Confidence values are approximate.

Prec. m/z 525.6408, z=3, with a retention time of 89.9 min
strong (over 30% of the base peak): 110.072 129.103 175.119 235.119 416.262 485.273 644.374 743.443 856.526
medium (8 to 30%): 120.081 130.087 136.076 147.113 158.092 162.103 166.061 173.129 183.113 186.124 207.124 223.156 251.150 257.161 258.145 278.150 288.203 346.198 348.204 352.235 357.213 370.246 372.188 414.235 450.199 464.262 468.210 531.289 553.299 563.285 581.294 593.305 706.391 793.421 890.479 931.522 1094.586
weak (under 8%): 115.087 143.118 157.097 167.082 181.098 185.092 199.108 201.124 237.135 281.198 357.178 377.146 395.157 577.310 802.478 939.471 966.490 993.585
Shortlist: {"AGKLDPHLVLDQLR": "99%"}
Calculated monoisotopic mass: 1573.8940 Da | Cleavages seen: 11 of 13 | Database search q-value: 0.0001 | Measured neutral mass: 1573.901 Da
Fragment ions:
  175.12 y1+
  288.20 y2+
  416.26 y3+
  531.29 y4+
  644.37 y5+
  743.44 y6+
  856.53 y7+
  993.59 y8+
  257.16 b3+
  370.25 b4+
  485.27 b5+
  158.09 y1-NH3+
  352.24 b4-H2O+
  348.20 internal PHL
  357.18 internal LDQ
  357.21 internal KLD
  414.24 internal GKLD
  110.07 imm H
Likely co-fragmented peptide: ISGLIYEETRGVLK, 3+, precursor 526.64. Ions: y1+ 147.11, b2+ 201.12, b3+ 258.15, y7+ 802.48, y8+ 931.52, y9+ 1094.59

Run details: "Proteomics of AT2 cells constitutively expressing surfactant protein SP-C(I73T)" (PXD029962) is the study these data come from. The biological source of the sample is Mus musculus. Sample details: strain: C57BL/6J; material: isolated lung alveolar type 2 cells; genotype: wild type (WT/CreERT). The sample was digested using trypsin. The instrument in this experiment was Q Exactive HF; ions were fragmented by HCD.